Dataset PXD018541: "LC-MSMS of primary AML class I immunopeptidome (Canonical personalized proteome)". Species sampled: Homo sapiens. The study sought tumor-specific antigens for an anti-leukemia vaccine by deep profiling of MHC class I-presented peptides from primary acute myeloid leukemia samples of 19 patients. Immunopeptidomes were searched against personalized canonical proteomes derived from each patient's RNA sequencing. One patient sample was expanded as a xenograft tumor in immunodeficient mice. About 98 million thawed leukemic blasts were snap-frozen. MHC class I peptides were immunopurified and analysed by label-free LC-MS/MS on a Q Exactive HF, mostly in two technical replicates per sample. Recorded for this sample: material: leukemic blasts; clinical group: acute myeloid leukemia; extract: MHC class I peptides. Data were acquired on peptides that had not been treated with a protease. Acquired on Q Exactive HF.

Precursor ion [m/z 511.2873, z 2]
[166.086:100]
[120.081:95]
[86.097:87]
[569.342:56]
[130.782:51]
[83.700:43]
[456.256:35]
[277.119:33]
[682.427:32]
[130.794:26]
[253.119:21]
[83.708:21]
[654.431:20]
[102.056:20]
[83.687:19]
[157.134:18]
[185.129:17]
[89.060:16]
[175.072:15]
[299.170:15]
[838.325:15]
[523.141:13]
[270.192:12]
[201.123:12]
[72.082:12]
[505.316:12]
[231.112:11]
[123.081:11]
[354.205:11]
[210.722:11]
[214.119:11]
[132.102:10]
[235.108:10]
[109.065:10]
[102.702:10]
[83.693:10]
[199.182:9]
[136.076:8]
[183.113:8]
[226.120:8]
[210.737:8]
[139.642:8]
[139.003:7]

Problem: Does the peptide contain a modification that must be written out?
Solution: No, none to report.

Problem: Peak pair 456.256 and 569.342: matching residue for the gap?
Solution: Peak-to-peak difference 113.086; matches leucine or isoleucine (L/I), residue mass 113.084.

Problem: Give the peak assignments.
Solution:
  166.09 y1
  253.12 y2
  270.19 b2
  456.26 b4
  569.34 b5
  682.43 b6
  235.11 y2-H2O
  654.43 a6
  157.13 int. IA-CO
  175.07 int. SS
  183.11 int. IS-H2O
  185.13 int. IA
  201.12 int. IS
  86.10 immonium L/I
  120.08 immonium F

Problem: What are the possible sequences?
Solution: RIADLISSF
Certainty: 0.99